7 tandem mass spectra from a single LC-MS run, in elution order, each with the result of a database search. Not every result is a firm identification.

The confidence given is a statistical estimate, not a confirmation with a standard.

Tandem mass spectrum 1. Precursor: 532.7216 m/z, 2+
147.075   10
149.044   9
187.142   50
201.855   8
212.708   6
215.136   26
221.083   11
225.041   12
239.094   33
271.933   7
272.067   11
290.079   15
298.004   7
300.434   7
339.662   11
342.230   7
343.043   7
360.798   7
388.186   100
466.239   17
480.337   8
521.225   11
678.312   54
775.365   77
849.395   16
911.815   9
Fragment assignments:
b2-H2O 272.067
b2 290.079
y6++ 339.662
y7++ 388.186
y4 466.239
y6 678.312
y7 775.365
Putative peptide: EC[Carbamidomethyl]PPDGRSF
Est. probability: 0.85
Alternatives: other, 0.15
Cleavages seen: 3 of 8 | Measured neutral mass: 1063.429 Da | Termini: one end was not made by the enzyme

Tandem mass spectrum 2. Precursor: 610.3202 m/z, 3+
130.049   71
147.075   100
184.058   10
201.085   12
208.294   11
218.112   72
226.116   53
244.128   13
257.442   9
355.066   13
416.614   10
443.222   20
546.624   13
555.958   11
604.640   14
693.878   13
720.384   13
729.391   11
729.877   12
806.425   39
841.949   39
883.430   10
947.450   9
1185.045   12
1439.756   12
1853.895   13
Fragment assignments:
y1-NH3 130.049
y1 147.075
y2-NH3 201.085
y2 218.112
int(DK) 244.128
y4-H2O 443.222
prec-NH3+++ 604.640
b14++ 806.425
b15++ 841.949
Putative peptide: EPVEKALRDAKMDKAQ
Est. probability: 0.60
Alternatives: other, 0.40
Measured neutral mass: 1827.939 Da

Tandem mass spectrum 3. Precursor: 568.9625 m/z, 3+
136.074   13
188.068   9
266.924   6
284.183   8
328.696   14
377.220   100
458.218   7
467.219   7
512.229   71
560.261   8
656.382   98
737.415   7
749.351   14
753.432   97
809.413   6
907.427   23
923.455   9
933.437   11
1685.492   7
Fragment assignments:
Imm-Y 136.074
y5++ 328.696
y6++ 377.220
b8-H2O++ 467.219
y5 656.382
b6 749.351
y6 753.432
b8-H2O 933.437
Putative peptide: ARKDYDTTPPVVRW as its M+1 isotope
Est. probability: 0.60
Alternatives: other, 0.40
Measured neutral mass: 1703.866 Da (M+1 peak)

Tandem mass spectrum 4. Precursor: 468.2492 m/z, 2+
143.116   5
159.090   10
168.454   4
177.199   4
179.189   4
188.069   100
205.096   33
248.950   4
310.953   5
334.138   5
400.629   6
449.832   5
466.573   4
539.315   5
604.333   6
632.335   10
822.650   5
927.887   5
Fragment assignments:
Imm-W 159.090
b2 205.096
b6 632.335
Putative peptide: GFVIQSVW
Est. probability: 0.65
Alternatives: other, 0.35
Measured neutral mass: 934.484 Da

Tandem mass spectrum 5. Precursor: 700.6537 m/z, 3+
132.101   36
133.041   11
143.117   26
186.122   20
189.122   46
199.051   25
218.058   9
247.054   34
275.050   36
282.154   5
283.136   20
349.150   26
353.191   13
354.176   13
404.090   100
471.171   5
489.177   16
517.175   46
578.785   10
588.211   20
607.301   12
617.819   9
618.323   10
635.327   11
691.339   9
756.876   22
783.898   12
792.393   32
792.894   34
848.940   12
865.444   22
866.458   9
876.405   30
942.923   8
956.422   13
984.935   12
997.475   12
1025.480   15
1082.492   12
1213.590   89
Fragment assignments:
y1 132.101
Imm-C(cam) 133.041
int(GK) 186.122
y2 189.122
int(C[Carbamidomethyl]G) 218.058
a2 247.054
b2 275.050
y3 349.150
b3 404.090
a4 489.177
b4 517.175
b5 588.211
y11++ 607.301
b12++ 691.339
y14++ 756.876
y15++ 792.393
y15++ isotope 792.894
y16++ 848.940
b16++ 876.405
b17++ 956.422
b18++ 984.935
y11 1213.590
Putative peptide: C[Pyro-carbamidomethyl]MELANGKPQIRSGPEC[Carbamidomethyl]GL
Est. probability: 0.75
Alternatives: other, 0.25
Measured neutral mass: 2098.939 Da

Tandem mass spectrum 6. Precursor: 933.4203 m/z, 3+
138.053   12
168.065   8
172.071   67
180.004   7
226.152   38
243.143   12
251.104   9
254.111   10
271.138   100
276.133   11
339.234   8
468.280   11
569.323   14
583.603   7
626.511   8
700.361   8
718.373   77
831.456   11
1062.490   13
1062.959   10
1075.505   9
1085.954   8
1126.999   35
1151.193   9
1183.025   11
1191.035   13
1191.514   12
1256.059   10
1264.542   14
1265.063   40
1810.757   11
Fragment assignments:
b2 172.071
int(PK) 226.152
a3 243.143
y2 251.104
b3-NH3 254.111
b3 271.138
int(FQ) 276.133
int(LPK) 339.234
int(PKIE) 468.280
int(PKIET) 569.323
y6-H2O 700.361
y6 718.373
y7 831.456
y18++ 1062.490
y19++ 1126.999
y20++ 1191.035
y21-NH3++ 1256.059
y21++ 1264.542
Putative peptide: NGVFQEC[Carbamidomethyl]C[Carbamidomethyl]QAEDKGAC[Carbamidomethyl]LLPKIETM
Est. probability: 0.90
Cleavages seen: 8 of 23 | Measured neutral mass: 2797.239 Da | Termini: one end was not made by the enzyme

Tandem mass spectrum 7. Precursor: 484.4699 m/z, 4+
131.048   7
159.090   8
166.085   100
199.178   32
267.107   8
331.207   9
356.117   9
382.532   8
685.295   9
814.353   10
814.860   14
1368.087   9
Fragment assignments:
y1 166.085
Putative peptide: DKSLGPNTC[Carbamidomethyl]SSNGSSLYF as its M+1 isotope
Est. probability: 0.55
Alternatives: other, 0.45
Measured neutral mass: 1933.850 Da (M+1 peak)

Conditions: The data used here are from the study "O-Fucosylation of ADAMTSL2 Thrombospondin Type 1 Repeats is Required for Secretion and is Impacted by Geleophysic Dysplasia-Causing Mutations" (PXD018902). Source organism: Mus musculus. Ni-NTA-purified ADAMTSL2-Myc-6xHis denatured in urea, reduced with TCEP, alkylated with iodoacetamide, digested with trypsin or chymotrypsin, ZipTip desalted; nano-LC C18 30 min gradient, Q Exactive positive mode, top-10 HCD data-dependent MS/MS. Sample conditions: strain: HEK293T (expression host); material: purified recombinant ADAMTSL2-Myc-6xHis protein. Protein cleavage by chymotrypsin. Peptides were fragmented with HCD and the spectra were recorded on Q Exactive.